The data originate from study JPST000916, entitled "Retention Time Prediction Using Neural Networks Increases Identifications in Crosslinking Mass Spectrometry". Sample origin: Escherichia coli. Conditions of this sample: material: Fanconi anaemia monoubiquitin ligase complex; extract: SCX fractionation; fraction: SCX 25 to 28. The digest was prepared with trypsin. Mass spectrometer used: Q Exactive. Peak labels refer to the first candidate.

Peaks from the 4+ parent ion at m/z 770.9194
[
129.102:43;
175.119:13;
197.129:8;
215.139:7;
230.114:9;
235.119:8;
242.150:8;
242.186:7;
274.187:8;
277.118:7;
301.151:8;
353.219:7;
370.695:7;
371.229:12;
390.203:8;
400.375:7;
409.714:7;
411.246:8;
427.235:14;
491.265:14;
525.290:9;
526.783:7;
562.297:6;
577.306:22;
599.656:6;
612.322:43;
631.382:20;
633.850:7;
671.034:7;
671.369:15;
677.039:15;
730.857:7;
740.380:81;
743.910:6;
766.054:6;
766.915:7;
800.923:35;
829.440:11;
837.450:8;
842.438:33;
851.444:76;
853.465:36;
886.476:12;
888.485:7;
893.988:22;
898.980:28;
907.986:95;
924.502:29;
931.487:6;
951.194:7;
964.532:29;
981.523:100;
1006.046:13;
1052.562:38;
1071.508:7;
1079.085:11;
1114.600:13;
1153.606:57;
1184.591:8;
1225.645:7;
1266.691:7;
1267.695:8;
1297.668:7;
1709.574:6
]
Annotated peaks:
ion	m/z
y_1 +R	175.12
y_2 +V	274.19
y_3 +H	411.25
y_4 +N	525.29
y_5 +S	612.32
y_6 +Q	740.38
y_6²⁺	370.70
y_7 +I	853.47
y_7²⁺	427.24
y_8 +A	924.50
y_9 +G	981.52
y_9²⁺	491.27
y_10 +A	1052.56
y_10²⁺	526.78
y_11 +T	1153.61
y_11²⁺	577.31
y_12 +I	1266.69
y_12²⁺	633.85
y_24²⁺	1225.65
b_2 +KL	242.19
b_3 +E	371.23
b_5 +FL	631.38
b_8 +AAD	888.49
b_15²⁺	800.92
b_16²⁺ +T	851.44
b_17²⁺ +L	907.99
b_18²⁺ +I	964.53
b_19³⁺ +T	677.04
b_21²⁺ +AG	1079.09
b_22²⁺ +A	1114.60
b_3-H2O	353.22
b_16-H2O²⁺	842.44
b_17-H2O²⁺	898.98
b_19-H2O²⁺	1006.05
int(TL-H2O)	197.13
int(TL)	215.14
int(TAG)	230.11
int(IQ)	242.15
int(EF)	277.12
int(TAGA)	301.15
int(LEF)	390.20
y_12 M+1	1267.70
Proposed sequence: KLEFLAADALREGADTLITAGAIQSNHVR
Probability correct: 99%
Monoisotopic mass: 3079.6414 Da
Share of listed intensity explained: 82%
Backbone bonds with an ion: 18 of 28
Protein: D-cysteine desulfhydrase (dcyD, Q8XBC7)
Residues: 54-82
Species: Escherichia coli
Stretches of unproven order: K1-L2, F4-L5, A6-D8, A9-D15